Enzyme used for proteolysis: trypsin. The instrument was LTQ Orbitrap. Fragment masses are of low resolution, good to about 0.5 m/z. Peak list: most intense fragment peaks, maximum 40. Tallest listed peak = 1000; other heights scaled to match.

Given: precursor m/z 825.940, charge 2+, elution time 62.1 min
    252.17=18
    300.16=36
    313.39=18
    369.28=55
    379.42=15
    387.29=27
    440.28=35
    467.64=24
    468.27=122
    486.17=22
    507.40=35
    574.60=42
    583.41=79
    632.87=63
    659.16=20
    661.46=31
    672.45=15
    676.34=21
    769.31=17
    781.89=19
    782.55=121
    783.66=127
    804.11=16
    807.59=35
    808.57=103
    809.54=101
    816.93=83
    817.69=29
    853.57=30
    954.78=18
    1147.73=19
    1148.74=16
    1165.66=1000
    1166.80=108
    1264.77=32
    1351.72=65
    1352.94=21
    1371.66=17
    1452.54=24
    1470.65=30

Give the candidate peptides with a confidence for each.
IWSVPNTSC[Carbamidomethyl]VQVVR[Label:13C(6)] 0.99

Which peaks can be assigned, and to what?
{"y10": 1165.66, "b4-H2O": 468.27, "y10 isotope": 1166.80, "precursor-H2O++": 816.93, "b5": 583.41, "y12": 1351.72, "y11++": 632.87, "b3-H2O": 369.28, "y10-H2O++": 574.60, "b2": 300.16, "y4": 507.40, "y11": 1264.77, "y7": 853.57, "b3": 387.29, "y12++": 676.34, "y10-H2O": 1147.73, "b12": 1371.66, "y10-H2O isotope": 1148.74, "y3": 379.42}

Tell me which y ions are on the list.
y3, y4, y7, y10, y11 and y12.

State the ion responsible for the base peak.
m/z 1165.66 is assigned as y10, that is, the last 10 residues (PNTSCVQVVR), charge 1+.

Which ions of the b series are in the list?
b2, b3, b5 and b12.